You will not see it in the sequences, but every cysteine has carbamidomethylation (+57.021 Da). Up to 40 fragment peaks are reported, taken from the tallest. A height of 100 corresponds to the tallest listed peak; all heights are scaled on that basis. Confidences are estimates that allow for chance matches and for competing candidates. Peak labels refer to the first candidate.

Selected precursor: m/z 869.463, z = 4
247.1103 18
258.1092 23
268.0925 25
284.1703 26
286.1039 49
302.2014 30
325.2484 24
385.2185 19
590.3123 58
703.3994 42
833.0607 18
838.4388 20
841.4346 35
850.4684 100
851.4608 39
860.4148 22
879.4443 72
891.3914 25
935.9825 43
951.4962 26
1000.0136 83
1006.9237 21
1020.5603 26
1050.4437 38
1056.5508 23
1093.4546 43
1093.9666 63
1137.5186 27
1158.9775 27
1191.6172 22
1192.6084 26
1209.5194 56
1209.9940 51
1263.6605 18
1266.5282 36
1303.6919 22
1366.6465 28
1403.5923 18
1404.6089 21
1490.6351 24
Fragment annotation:
mz,ion
590.3123,y5
703.3994,y6
850.4684,y7
879.4443,b15²⁺
935.9825,b16²⁺
1000.0136,b17²⁺
1020.5603,y9
1056.5508,b18²⁺
1303.6919,b11
Peptide call: AFQQLLHTLNHPDNQLQLTAGNGLFISENIK
Assignment confidence: 0.90
Lower-ranked matches: none in contention
Modifications: none
Neutral mass: 3473.823 Da

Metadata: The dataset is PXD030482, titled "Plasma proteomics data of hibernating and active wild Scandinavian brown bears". Organism of origin: Ursus arctos arctos. Recorded for this sample: material: blood plasma (EDTA); extract: 50K MWCO filter permeate. For digestion, trypsin was used. Data were collected with HCD fragmentation on Q Exactive HF.